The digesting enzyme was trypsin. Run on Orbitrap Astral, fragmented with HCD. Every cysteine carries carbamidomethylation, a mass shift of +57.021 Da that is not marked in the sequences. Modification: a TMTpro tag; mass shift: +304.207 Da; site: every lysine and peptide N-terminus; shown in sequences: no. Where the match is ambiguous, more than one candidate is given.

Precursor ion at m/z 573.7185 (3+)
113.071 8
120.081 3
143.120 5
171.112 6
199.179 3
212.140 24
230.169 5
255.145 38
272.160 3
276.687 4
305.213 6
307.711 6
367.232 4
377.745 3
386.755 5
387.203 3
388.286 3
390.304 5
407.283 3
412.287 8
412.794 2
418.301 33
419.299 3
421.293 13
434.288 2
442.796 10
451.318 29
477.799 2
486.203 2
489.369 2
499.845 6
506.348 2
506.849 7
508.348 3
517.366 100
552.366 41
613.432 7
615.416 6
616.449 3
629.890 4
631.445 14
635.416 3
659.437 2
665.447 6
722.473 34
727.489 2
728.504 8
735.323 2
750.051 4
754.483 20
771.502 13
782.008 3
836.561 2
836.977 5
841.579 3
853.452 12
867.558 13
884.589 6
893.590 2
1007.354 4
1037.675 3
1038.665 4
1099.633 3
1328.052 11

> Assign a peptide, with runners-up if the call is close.
1. LVPR[Deamidated]LLGITK, good, 90%

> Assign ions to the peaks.
| m/z | ion |
|---|---|
| 171.112 | internal-LG |
| 255.145 | internal-PR[Deamidated] |
| 272.160 | internal-GIT |
| 276.687 | y2 2+ |
| 305.213 | intact tag |
| 377.745 | b4-NH3 2+ |
| 390.304 | a1 |
| 418.301 | b1 |
| 434.288 | y1-NH3 |
| 442.796 | b5 2+ |
| 451.318 | y1 |
| 489.369 | a2 |
| 517.366 | b2 |
| 552.366 | y2 |
| 665.447 | y3 |
| 722.473 | y4 |
| 754.483 | b4-NH3 |
| 771.502 | b4 |
| 867.558 | b5-NH3 |
| 884.589 | b5 |
| 1037.675 | b7-NH3 |

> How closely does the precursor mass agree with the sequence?
The error is +1.2 ppm, given a calculated m/z of 573.7178.